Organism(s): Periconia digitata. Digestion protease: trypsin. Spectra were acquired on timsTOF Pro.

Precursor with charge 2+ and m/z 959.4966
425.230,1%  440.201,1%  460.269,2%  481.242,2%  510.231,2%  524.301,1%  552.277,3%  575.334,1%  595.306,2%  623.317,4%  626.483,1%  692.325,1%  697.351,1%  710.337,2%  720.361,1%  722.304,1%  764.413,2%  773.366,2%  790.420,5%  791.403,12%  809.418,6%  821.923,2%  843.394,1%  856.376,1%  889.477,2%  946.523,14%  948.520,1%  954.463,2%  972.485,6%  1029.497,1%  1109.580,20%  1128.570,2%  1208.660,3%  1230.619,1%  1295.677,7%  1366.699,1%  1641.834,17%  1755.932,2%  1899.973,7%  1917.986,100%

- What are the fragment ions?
  575.33 = y5 | 790.42 = y7 +TN | 889.48 = y8 +V | 946.52 = y9 +G | 1109.58 = y10 +Y | 1208.66 = y11 +V | 1295.68 = y12 +S | 1366.70 = y13 +A | 1641.83 = y16 +FGA | 481.24 = b4 | 552.28 = b5 +A | 623.32 = b6 +A | 710.34 = b7 +S | 809.42 = b8 +V | 972.49 = b9 +Y | 1029.50 = b10 +G | 1128.57 = b11 +V | 692.33 = b7-H2O | 791.40 = b8-H2O | 954.46 = b9-H2O | 1917.99 = prec

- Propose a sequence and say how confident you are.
  YIFGAASVYGVTNDSIIK
Reliability: 99%

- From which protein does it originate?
  Elongation factor 1-gamma (PDIGIT_LOCUS9541, A0A9W4XWR3), residues 235 to 252.

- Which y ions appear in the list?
  y5, y7, y8, y9, y10, y11, y12, y13 and y16.

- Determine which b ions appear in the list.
  b4, b5, b6, b7, b8, b9, b10 and b11.